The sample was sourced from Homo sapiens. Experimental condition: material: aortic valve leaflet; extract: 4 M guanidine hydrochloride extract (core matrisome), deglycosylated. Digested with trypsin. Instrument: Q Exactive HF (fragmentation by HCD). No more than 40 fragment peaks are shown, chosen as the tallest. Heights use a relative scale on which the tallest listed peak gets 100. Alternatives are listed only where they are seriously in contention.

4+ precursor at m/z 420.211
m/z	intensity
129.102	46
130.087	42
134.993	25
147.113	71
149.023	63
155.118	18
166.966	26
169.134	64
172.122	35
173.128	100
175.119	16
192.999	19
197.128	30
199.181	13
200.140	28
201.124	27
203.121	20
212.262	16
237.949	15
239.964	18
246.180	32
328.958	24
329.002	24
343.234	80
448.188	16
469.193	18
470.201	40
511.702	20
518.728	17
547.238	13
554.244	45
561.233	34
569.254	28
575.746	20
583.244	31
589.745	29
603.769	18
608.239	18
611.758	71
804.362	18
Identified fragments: 173.128 -> a2 | 343.234 -> y3 | 147.113 -> y1 | 129.102 -> y1-18 | 130.087 -> y1-17 | 172.122 -> y3^2 | 246.180 -> y2 | 201.124 -> b2
Sequence: TVMVNIENPEGIPVK and a calcium ion in place of two protons (+37.947 Da), position not fixed by the fragments [40%]
Measured neutral mass: 1676.815 Da